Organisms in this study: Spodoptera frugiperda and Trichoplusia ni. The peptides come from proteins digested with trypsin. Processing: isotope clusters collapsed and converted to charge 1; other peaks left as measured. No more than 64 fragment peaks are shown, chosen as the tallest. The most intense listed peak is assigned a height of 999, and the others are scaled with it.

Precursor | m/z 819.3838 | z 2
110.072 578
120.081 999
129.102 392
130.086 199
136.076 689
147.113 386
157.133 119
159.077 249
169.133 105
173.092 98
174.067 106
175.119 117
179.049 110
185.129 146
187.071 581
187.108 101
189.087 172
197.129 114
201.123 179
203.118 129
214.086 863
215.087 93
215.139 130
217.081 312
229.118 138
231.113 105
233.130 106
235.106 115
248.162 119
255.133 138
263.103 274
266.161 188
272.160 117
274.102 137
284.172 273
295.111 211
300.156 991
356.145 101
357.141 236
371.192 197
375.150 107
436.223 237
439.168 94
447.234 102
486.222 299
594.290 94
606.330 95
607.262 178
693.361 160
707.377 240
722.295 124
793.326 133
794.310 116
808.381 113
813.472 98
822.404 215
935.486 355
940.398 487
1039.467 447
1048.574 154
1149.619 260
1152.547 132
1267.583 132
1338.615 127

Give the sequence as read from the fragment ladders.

With a charge of 2+, the precursor at m/z 819.3838 amounts to 1636.753 Da as a neutral molecule.

y ions, from the C-terminus, starting at water plus a proton (19.018):
y1 147.113: +128.095 = K
y2 284.172: +137.059 = H
y3 447.234: +163.062 = Y
y4 607.262: +160.028 = C(+57.02)
y5 722.295: +115.033 = D
y6 793.326: +71.031 = A
y7 940.398: +147.072 = F
y8 1039.467: +99.069 = V
y9 1152.547: +113.080 = L/I
y10 1267.583: +115.036 = D
y11 1338.615: +71.032 = A
MH+ - last y ion: 299.15 = possibly L/I + W (order not shown)

For the b series, read from the N-terminus and start from a proton (1.007):
b(n) 187.071: +186.064 = possibly W, or A + D, or E + G (order not shown)
b(n) 300.156: +113.085 = L/I
b(n) 371.192: +71.036 = A
b(n) 486.222: +115.030 = D

From these steps alone: <186.064>LADLVFADC(cam)YHK. Each L may be isoleucine.

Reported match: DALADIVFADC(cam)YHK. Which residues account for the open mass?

DA accounts for the 186.064 gap (calc. 186.064).
The whole peptide comes to 1636.756 Da, against 1636.753 measured.

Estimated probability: 99%
Explained peaks: imm. H at 110.072; imm. F at 120.081; y_1-18 at 129.102; y_1-17 at 130.086; imm. Y at 136.076; y_1 at 147.113; int(AL-28) at 157.133; a_2 at 159.077; int(AL) at 185.129; b_2 at 187.071; int(DI-28) at 201.123; int(DI) at 229.118; y_2-18 at 266.161; a_3 at 272.160; y_2 at 284.172; b_3 at 300.156; b_4 at 371.192; y_3 at 447.234; b_5 at 486.222; y_4 at 607.262; y_5 at 722.295; y_6 at 793.326; y_7 at 940.398; y_8 at 1039.467; y_9 at 1152.547; y_10 at 1267.583; y_11 at 1338.615